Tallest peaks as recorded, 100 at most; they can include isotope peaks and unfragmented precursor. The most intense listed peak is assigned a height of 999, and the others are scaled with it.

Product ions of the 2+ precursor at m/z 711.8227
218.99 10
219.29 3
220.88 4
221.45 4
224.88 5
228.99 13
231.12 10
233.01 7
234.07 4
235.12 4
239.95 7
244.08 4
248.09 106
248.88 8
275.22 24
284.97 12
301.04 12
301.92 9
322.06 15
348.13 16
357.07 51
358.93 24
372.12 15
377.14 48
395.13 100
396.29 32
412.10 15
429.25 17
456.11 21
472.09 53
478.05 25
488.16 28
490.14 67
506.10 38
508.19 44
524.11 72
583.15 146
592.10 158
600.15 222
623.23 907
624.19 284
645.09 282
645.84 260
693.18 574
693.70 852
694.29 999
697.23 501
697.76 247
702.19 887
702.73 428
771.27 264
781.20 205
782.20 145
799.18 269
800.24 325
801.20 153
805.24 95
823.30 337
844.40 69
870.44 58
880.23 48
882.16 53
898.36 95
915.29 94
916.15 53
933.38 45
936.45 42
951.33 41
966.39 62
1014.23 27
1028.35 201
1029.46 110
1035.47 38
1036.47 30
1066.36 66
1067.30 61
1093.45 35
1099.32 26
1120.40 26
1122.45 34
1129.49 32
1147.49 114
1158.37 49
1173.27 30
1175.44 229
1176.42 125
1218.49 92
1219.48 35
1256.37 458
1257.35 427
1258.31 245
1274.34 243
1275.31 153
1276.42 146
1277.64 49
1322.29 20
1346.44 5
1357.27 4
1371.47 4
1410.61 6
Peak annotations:
m/z 248.09: y2
m/z 357.07: b3
m/z 377.14: y3-H2O
m/z 395.13: y3
m/z 396.29: y3 13C
m/z 472.09: b4
m/z 490.14: y4-H2O
m/z 508.19: y4
m/z 583.15: b5-NH3
m/z 600.15: b5
m/z 623.23: y5
m/z 624.19: y5 13C
m/z 702.73: parent-H2O++
m/z 800.24: b7
m/z 801.20: b7 13C
m/z 805.24: y7-H2O
m/z 823.30: y7
m/z 898.36: b8-NH3
m/z 915.29: b8
m/z 916.15: b8 13C
m/z 933.38: y8-H2O
m/z 951.33: y8
m/z 1028.35: b9
m/z 1029.46: b9 13C
m/z 1066.36: y9
m/z 1147.49: a10
m/z 1158.37: b10-NH3
m/z 1175.44: b10
Plausible peptides:
* DIQDQAEDLFTQ [probable, 90%]
* DIQDQEADLFTQ [unlikely, 10%]
The order of two neighbouring residues is in doubt.
PTMs: none | Elemental formula: C60H91N15O25 | Intensity explained: 34% | From protein: COPII coat assembly protein SEC16 (SEC16, P48415) | Position in protein: 426-437 | Termini: one end was not made by the enzyme

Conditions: The sample was prepared from Saccharomyces cerevisiae. Experimental condition: material: Rad3-protein A immunoprecipitate (TFIIH) from whole-cell extract; medium: CSM minus leucine; extract: IgG pull-down, TEV elution, trypsin digest. Digested with trypsin. Analysis was carried out on Orbitrap Eclipse. Fragments were measured at unit resolution, so match them within 0.5 m/z.